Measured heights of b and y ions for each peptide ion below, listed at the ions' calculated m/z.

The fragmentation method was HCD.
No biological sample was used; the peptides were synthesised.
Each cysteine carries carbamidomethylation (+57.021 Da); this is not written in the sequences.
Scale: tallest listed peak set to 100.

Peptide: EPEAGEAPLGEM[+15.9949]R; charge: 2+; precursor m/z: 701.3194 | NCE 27
175.119 6 y1
227.103 7 b2
322.154 8 y2
359.681 7 y6^2+
395.200 3 y7^2+
427.182 5 b4
451.197 3 y3
484.204 3 b5
508.218 19 y4
523.750 3 y10^2+
613.246 4 b6
621.302 4 y5
636.798 7 y12^2+
684.284 12 b7
718.355 100 y6
789.392 45 y7
918.435 10 y8
975.456 26 y9
1046.494 7 y10
1175.536 4 y11

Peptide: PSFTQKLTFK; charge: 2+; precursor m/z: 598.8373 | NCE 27
147.113 57 y1
185.092 54 b2
294.181 43 y2
332.160 15 b3
395.229 38 y3
433.208 8 b4
433.261 6 y7^2+
452.250 4 b8^2+
506.795 61 y8^2+
508.313 23 y4
525.785 8 b9^2+
550.311 100 y9^2+
561.267 15 b5
636.408 19 y5
689.362 18 b6
764.466 29 y6
802.446 21 b7
865.514 75 y7
903.493 25 b8
1012.583 83 y8
1050.562 25 b9
1099.615 69 y9

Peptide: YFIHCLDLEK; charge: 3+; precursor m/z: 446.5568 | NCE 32
147.113 31 y1
276.155 11 y2
281.145 1 b4^2+
311.139 6 b2
361.160 1 b5^2+
389.239 20 y3
457.724 100 y7^2+
475.215 1 b7^2+
504.266 14 y4
514.266 18 y8^2+
561.282 2 b4
587.800 14 y9^2+
617.350 12 y5
721.313 1 b5
777.381 43 y6
914.440 26 y7
949.424 4 b7
1027.524 1 y8

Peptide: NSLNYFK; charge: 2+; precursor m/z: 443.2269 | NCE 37
147.113 73 y1
202.082 18 b2
286.147 1 y4^2+
294.181 100 y2
315.166 24 b3
457.245 40 y3
571.287 48 y4
684.372 12 y5
771.404 7 y6

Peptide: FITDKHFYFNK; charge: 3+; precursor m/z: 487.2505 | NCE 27
147.113 4 y1
261.156 14 y2
261.160 14 b2
359.682 1 y5^2+
362.207 1 b3
371.698 1 b6^2+
408.224 4 y3
428.211 4 y6^2+
445.232 1 b7^2+
477.234 1 b4
492.259 13 y7^2+
526.764 1 b8^2+
549.772 5 y8^2+
571.287 6 y4
600.296 100 y9^2+
600.298 100 b9^2+
656.838 19 y10^2+
718.356 6 y5
742.388 1 b6
855.415 7 y6
983.510 1 y7
1052.520 1 b8
1199.584 1 y9
1199.588 1 b9

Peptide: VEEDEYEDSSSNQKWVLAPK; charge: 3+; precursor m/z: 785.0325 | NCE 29
147.113 8 y1
229.118 100 b2
244.166 93 y2
315.203 33 y3
358.161 11 b3
428.287 18 y4
473.188 10 b4
527.355 12 y5
542.319 2 y9^2+
585.835 2 y10^2+
602.230 6 b5
629.351 5 y11^2+
672.867 24 y12^2+
713.434 14 y6
730.381 31 y13^2+
765.294 2 b6
794.902 47 y14^2+
841.529 7 y7
876.434 56 y15^2+
940.955 27 y16^2+
969.588 2 y8
998.468 43 y17^2+
1055.466 5 b18^2+
1062.990 92 y18^2+
1083.631 3 y9
1127.511 30 y19^2+
1170.663 7 y10
1257.695 6 y11
1344.727 7 y12
1459.754 8 y13
1588.797 4 y14